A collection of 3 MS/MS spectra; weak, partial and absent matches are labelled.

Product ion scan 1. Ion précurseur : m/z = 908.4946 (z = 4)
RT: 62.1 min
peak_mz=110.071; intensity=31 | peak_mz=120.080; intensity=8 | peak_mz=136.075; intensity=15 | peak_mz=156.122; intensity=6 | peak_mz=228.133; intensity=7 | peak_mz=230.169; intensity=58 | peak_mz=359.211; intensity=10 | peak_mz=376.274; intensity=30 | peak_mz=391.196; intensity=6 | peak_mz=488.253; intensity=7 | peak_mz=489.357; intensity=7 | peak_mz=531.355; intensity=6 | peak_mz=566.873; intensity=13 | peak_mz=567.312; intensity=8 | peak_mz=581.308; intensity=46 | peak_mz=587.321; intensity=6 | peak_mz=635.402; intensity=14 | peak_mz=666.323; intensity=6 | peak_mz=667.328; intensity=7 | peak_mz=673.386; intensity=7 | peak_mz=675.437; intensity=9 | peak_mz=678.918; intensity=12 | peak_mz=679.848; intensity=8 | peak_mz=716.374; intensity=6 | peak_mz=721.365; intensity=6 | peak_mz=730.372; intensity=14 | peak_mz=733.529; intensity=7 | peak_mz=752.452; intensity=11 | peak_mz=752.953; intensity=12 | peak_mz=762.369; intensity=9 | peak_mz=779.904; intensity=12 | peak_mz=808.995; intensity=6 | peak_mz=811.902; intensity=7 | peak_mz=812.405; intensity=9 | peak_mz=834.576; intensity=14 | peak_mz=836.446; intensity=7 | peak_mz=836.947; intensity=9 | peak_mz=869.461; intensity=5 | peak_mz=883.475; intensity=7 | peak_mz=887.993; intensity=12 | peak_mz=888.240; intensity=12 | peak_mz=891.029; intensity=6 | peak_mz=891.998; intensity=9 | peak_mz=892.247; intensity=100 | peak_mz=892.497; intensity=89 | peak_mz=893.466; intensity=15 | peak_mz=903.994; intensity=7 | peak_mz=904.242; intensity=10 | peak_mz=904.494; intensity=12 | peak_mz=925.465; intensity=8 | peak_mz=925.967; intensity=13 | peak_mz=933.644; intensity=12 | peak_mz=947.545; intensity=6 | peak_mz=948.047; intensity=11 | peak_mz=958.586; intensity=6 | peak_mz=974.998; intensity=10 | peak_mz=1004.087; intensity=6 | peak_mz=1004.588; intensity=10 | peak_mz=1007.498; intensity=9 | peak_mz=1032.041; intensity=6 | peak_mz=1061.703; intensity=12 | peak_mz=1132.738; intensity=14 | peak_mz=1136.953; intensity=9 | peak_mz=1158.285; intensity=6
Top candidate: [+229.1629]-EENK[+229.1629]SDM[+15.9949]NTVLNYIFSHAQVTK[+229.1629]K[+229.1629] selected as M+2 (confidence 65%) / [+229.1629]-EENK[+229.1629]SDM[+15.9949]NTVLN[+0.9840]YIFSHAQVTK[+229.1629]K[+229.1629] selected as M+1 (confidence 25%) / [+229.1629]-EENK[+229.1629]SDM[+15.9949]N[+0.9840]TVLNYIFSHAQVTK[+229.1629]K[+229.1629] selected as M+1 (confidence 5%)
Either deamidation, or the instrument picked a heavier isotope.
Interpreted peaks (top candidate):
peak_mz=110.071; intensity=31; id=imm. H | peak_mz=120.080; intensity=8; id=imm. F | peak_mz=136.075; intensity=15; id=imm. Y | peak_mz=156.122; intensity=6; id=? | peak_mz=228.133; intensity=7; id=? | peak_mz=230.169; intensity=58; id=intact tag | peak_mz=359.211; intensity=10; id=b1 | peak_mz=376.274; intensity=30; id=y1 | peak_mz=391.196; intensity=6; id=internal LNY | peak_mz=488.253; intensity=7; id=b2 | peak_mz=489.357; intensity=7; id=? | peak_mz=531.355; intensity=6; id=y5++ | peak_mz=566.873; intensity=13; id=y6++ | peak_mz=567.312; intensity=8; id=? | peak_mz=581.308; intensity=46; id=b6++ | peak_mz=587.321; intensity=6; id=? | peak_mz=635.402; intensity=14; id=y7++ | peak_mz=666.323; intensity=6; id=? | peak_mz=667.328; intensity=7; id=? | peak_mz=673.386; intensity=7; id=? | peak_mz=675.437; intensity=9; id=? | peak_mz=678.918; intensity=12; id=y8++ | peak_mz=679.848; intensity=8; id=? | peak_mz=716.374; intensity=6; id=? | peak_mz=721.365; intensity=6; id=? | peak_mz=730.372; intensity=14; id=? | peak_mz=733.529; intensity=7; id=y2 | peak_mz=752.452; intensity=11; id=y9++ | peak_mz=752.953; intensity=12; id=y9++ isotope | peak_mz=762.369; intensity=9; id=b9++ | peak_mz=779.904; intensity=12; id=? | peak_mz=808.995; intensity=6; id=y10++ | peak_mz=811.902; intensity=7; id=b10++ | peak_mz=812.405; intensity=9; id=b10++ isotope | peak_mz=834.576; intensity=14; id=y3 | peak_mz=836.446; intensity=7; id=? | peak_mz=836.947; intensity=9; id=? | peak_mz=869.461; intensity=5; id=? | peak_mz=883.475; intensity=7; id=? | peak_mz=887.993; intensity=12; id=? | peak_mz=888.240; intensity=12; id=? | peak_mz=891.029; intensity=6; id=? | peak_mz=891.998; intensity=9; id=p-CH4SO++++ | peak_mz=892.247; intensity=100; id=p-CH4SO++++ isotope | peak_mz=892.497; intensity=89; id=p-CH4SO++++ 2nd isotope | peak_mz=893.466; intensity=15; id=? | peak_mz=903.994; intensity=7; id=? | peak_mz=904.242; intensity=10; id=? | peak_mz=904.494; intensity=12; id=? | peak_mz=925.465; intensity=8; id=b12++ | peak_mz=925.967; intensity=13; id=b12++ isotope | peak_mz=933.644; intensity=12; id=y4 | peak_mz=947.545; intensity=6; id=y12++ | peak_mz=948.047; intensity=11; id=y12++ isotope | peak_mz=958.586; intensity=6; id=? | peak_mz=974.998; intensity=10; id=? | peak_mz=1004.087; intensity=6; id=y13++ | peak_mz=1004.588; intensity=10; id=y13++ isotope | peak_mz=1007.498; intensity=9; id=? | peak_mz=1032.041; intensity=6; id=? | peak_mz=1061.703; intensity=12; id=y5 | peak_mz=1132.738; intensity=14; id=y6 | peak_mz=1136.953; intensity=9; id=? | peak_mz=1158.285; intensity=6; id=?

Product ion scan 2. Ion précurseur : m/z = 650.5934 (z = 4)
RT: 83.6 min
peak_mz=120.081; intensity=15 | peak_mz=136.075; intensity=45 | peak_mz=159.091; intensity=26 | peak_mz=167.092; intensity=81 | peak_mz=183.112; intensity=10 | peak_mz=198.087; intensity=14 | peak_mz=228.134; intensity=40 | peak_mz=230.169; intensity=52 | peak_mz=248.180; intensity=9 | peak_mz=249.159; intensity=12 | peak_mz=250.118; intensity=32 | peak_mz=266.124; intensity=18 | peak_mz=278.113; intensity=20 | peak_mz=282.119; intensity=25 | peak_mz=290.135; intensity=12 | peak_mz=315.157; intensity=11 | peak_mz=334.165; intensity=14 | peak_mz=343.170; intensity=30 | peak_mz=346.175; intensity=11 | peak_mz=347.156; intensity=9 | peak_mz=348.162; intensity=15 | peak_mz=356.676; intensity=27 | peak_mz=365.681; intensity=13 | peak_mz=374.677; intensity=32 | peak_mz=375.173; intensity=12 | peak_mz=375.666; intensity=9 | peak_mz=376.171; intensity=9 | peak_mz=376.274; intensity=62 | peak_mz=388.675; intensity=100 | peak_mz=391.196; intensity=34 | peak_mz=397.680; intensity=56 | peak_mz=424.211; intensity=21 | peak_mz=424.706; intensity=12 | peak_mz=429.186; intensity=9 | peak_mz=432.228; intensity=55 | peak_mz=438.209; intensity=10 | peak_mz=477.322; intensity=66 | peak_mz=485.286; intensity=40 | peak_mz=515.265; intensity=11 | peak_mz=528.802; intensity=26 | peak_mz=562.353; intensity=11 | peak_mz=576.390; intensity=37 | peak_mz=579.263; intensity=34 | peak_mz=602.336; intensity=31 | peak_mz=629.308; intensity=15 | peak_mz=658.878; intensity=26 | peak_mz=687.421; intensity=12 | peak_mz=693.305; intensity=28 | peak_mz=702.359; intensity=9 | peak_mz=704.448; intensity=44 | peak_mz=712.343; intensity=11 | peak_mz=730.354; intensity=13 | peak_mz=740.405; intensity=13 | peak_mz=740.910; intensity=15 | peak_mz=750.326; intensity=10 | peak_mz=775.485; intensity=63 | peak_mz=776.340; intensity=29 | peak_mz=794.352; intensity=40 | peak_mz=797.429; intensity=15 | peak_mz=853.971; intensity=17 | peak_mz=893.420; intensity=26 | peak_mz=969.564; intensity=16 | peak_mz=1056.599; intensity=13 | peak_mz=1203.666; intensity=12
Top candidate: [+229.1629]-SDM[+15.9949]NTVLNYIFSH[+57.0215]AQVTK[+229.1629] (confidence 90%)
Monoisotopic mass: 2598.3518 Da
Interpreted peaks:
peak_mz=120.081; intensity=15; id=imm. F | peak_mz=136.075; intensity=45; id=imm. Y | peak_mz=159.091; intensity=26; id=? | peak_mz=167.092; intensity=81; id=? | peak_mz=183.112; intensity=10; id=? | peak_mz=198.087; intensity=14; id=? | peak_mz=228.134; intensity=40; id=internal LN | peak_mz=230.169; intensity=52; id=intact tag | peak_mz=248.180; intensity=9; id=? | peak_mz=249.159; intensity=12; id=? | peak_mz=250.118; intensity=32; id=internal NY-CO | peak_mz=266.124; intensity=18; id=internal H[+57.0215]A | peak_mz=278.113; intensity=20; id=internal NY | peak_mz=282.119; intensity=25; id=internal SH[+57.0215] | peak_mz=290.135; intensity=12; id=? | peak_mz=315.157; intensity=11; id=? | peak_mz=334.165; intensity=14; id=? | peak_mz=343.170; intensity=30; id=? | peak_mz=346.175; intensity=11; id=? | peak_mz=347.156; intensity=9; id=? | peak_mz=348.162; intensity=15; id=? | peak_mz=356.676; intensity=27; id=? | peak_mz=365.681; intensity=13; id=? | peak_mz=374.677; intensity=32; id=? | peak_mz=375.173; intensity=12; id=? | peak_mz=375.666; intensity=9; id=? | peak_mz=376.171; intensity=9; id=? | peak_mz=376.274; intensity=62; id=y1 | peak_mz=388.675; intensity=100; id=? | peak_mz=391.196; intensity=34; id=internal LNY | peak_mz=397.680; intensity=56; id=? | peak_mz=424.211; intensity=21; id=? | peak_mz=424.706; intensity=12; id=? | peak_mz=429.186; intensity=9; id=internal FSH[+57.0215] | peak_mz=432.228; intensity=55; id=b2 | peak_mz=438.209; intensity=10; id=? | peak_mz=477.322; intensity=66; id=y2 | peak_mz=485.286; intensity=40; id=y6++ | peak_mz=515.265; intensity=11; id=b3-CH4SO | peak_mz=528.802; intensity=26; id=y7++ | peak_mz=562.353; intensity=11; id=? | peak_mz=576.390; intensity=37; id=y3 | peak_mz=579.263; intensity=34; id=b3 | peak_mz=602.336; intensity=31; id=y8++ | peak_mz=629.308; intensity=15; id=b4-CH4SO | peak_mz=658.878; intensity=26; id=y9++ | peak_mz=687.421; intensity=12; id=y4-NH3 | peak_mz=693.305; intensity=28; id=b4 | peak_mz=702.359; intensity=9; id=? | peak_mz=704.448; intensity=44; id=y4 | peak_mz=712.343; intensity=11; id=? | peak_mz=730.354; intensity=13; id=b5-CH4SO | peak_mz=740.405; intensity=13; id=y10++ | peak_mz=740.910; intensity=15; id=y10++ isotope | peak_mz=750.326; intensity=10; id=? | peak_mz=775.485; intensity=63; id=y5 | peak_mz=776.340; intensity=29; id=b5-H2O | peak_mz=794.352; intensity=40; id=b5 | peak_mz=797.429; intensity=15; id=y11++ | peak_mz=853.971; intensity=17; id=y12++ | peak_mz=893.420; intensity=26; id=b6 | peak_mz=969.564; intensity=16; id=y6 | peak_mz=1056.599; intensity=13; id=y7 | peak_mz=1203.666; intensity=12; id=y8

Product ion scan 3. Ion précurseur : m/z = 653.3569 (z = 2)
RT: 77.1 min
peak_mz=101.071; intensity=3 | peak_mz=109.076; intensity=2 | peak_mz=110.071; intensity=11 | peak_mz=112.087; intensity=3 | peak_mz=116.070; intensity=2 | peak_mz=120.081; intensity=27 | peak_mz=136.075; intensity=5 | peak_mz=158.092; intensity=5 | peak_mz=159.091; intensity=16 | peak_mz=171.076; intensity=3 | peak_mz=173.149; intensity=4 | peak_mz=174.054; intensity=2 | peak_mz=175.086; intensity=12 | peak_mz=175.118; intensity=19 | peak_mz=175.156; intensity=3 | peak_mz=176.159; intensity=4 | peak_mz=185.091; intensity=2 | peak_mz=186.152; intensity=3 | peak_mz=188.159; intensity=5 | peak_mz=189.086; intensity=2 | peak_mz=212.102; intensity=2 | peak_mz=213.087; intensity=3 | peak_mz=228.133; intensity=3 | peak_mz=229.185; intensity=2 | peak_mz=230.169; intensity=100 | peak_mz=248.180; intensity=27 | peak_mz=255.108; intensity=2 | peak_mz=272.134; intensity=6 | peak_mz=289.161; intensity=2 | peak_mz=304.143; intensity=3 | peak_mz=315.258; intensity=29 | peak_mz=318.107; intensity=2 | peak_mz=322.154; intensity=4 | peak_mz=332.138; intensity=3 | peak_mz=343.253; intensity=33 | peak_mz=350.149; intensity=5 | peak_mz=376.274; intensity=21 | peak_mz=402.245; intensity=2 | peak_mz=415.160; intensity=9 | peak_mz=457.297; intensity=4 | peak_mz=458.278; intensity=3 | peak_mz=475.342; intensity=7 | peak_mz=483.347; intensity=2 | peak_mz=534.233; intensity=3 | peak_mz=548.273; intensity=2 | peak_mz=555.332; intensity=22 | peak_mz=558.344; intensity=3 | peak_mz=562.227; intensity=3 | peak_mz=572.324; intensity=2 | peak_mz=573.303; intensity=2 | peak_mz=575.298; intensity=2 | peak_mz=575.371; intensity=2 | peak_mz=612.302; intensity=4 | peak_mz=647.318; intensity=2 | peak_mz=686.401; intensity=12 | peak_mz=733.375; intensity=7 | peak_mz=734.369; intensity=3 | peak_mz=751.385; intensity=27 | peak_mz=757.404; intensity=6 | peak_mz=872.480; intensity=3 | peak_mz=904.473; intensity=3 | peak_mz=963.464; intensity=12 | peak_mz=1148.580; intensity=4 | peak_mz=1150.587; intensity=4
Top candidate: [+229.1629]-IPDW[+15.9949]FLNR (confidence 90%)
Monoisotopic mass: 1304.7080 Da
Interpreted peaks:
peak_mz=101.071; intensity=3; id=? | peak_mz=109.076; intensity=2; id=? | peak_mz=110.071; intensity=11; id=? | peak_mz=112.087; intensity=3; id=imm. R-NH3 | peak_mz=116.070; intensity=2; id=? | peak_mz=120.081; intensity=27; id=imm. F | peak_mz=136.075; intensity=5; id=? | peak_mz=158.092; intensity=5; id=y1-NH3 | peak_mz=159.091; intensity=16; id=imm. W | peak_mz=171.076; intensity=3; id=? | peak_mz=173.149; intensity=4; id=? | peak_mz=174.054; intensity=2; id=? | peak_mz=175.086; intensity=12; id=? | peak_mz=175.118; intensity=19; id=y1 | peak_mz=175.156; intensity=3; id=? | peak_mz=176.159; intensity=4; id=? | peak_mz=185.091; intensity=2; id=? | peak_mz=186.152; intensity=3; id=? | peak_mz=188.159; intensity=5; id=? | peak_mz=189.086; intensity=2; id=? | peak_mz=212.102; intensity=2; id=? | peak_mz=213.087; intensity=3; id=? | peak_mz=228.133; intensity=3; id=? | peak_mz=229.185; intensity=2; id=? | peak_mz=230.169; intensity=100; id=intact tag | peak_mz=248.180; intensity=27; id=? | peak_mz=255.108; intensity=2; id=? | peak_mz=272.134; intensity=6; id=y2-NH3 | peak_mz=289.161; intensity=2; id=y2 | peak_mz=304.143; intensity=3; id=? | peak_mz=315.258; intensity=29; id=a1 | peak_mz=318.107; intensity=2; id=? | peak_mz=322.154; intensity=4; id=? | peak_mz=332.138; intensity=3; id=? | peak_mz=343.253; intensity=33; id=b1 | peak_mz=350.149; intensity=5; id=? | peak_mz=376.274; intensity=21; id=? | peak_mz=402.245; intensity=2; id=y3 | peak_mz=415.160; intensity=9; id=internal PDW[+15.9949] | peak_mz=457.297; intensity=4; id=? | peak_mz=458.278; intensity=3; id=? | peak_mz=475.342; intensity=7; id=? | peak_mz=483.347; intensity=2; id=? | peak_mz=534.233; intensity=3; id=? | peak_mz=548.273; intensity=2; id=? | peak_mz=555.332; intensity=22; id=b3 | peak_mz=558.344; intensity=3; id=? | peak_mz=562.227; intensity=3; id=internal PDW[+15.9949]F | peak_mz=572.324; intensity=2; id=? | peak_mz=573.303; intensity=2; id=? | peak_mz=575.298; intensity=2; id=? | peak_mz=575.371; intensity=2; id=? | peak_mz=612.302; intensity=4; id=? | peak_mz=647.318; intensity=2; id=? | peak_mz=686.401; intensity=12; id=? | peak_mz=733.375; intensity=7; id=? | peak_mz=734.369; intensity=3; id=? | peak_mz=751.385; intensity=27; id=y5 | peak_mz=757.404; intensity=6; id=b4 | peak_mz=872.480; intensity=3; id=? | peak_mz=904.473; intensity=3; id=b5 | peak_mz=963.464; intensity=12; id=y7 | peak_mz=1148.580; intensity=4; id=? | peak_mz=1150.587; intensity=4; id=?

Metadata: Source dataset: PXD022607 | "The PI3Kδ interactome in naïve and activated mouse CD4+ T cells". Source species: Mus musculus. The sample: material: CD4+ T cell blasts; extract: streptavidin affinity purification; mixed: p110δ-AviTag vs control pull-down, unstimulated vs TCR-stimulated. Enzyme: trypsin. MS instrument: Q Exactive Plus | fragmentation: HCD.